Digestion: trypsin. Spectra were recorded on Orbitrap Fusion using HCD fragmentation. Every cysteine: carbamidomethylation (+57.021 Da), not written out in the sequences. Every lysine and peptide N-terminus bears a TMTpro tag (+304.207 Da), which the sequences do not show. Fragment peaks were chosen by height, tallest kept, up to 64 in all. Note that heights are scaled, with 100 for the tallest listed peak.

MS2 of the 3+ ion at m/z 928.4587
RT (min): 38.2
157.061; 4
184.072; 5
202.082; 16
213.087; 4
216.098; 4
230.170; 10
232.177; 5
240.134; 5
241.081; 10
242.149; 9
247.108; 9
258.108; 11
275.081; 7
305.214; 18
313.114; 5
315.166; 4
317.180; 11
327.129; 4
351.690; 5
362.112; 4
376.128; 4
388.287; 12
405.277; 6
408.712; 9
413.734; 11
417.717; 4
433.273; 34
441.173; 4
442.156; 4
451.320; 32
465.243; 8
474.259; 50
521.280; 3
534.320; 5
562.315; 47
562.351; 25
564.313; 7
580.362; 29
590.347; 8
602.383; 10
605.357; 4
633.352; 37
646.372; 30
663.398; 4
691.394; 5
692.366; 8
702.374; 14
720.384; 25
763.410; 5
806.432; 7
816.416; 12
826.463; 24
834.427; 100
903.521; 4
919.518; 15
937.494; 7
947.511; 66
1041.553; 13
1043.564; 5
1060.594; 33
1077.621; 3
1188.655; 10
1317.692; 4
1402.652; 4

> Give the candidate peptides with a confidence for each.
QEASNLLQESNCSQYM[Oxidation]EK [90%]

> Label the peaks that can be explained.
SN-H2O internal = 184.072, SN internal = 202.082, SQ internal = 216.098, LQ internal = 242.149, QE internal = 258.108, NC internal = 275.081, intact tag = 305.214, SNL internal = 315.166, SNC internal = 362.112, CSQ internal = 376.128, a1 = 405.277, b1 = 433.273, y1 = 451.320, a2 = 534.320, b2 = 562.315, y2-H2O = 562.351, y2 = 580.362, a3 = 605.357, b3 = 633.352, y3-CH4SO = 663.398, b4-H2O = 702.374, b4 = 720.384, a5 = 806.432, b5-H2O = 816.416, y4-CH4SO = 826.463, b5 = 834.427, a6 = 919.518, b6 = 947.511, y6-CH4SO = 1041.553, b7-NH3 = 1043.564, b7 = 1060.594, b8 = 1188.655, b9 = 1317.692, y9-CH4SO = 1402.652

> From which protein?
Cullin 2 (Cul2, D4A0H4), residues 221 to 238; number of other genes with the same peptide: 1.

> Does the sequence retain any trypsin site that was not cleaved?
None were missed.

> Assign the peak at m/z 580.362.
The ion at m/z 580.362 is y2, corresponding to the last 2 residues (EK), charge 1+.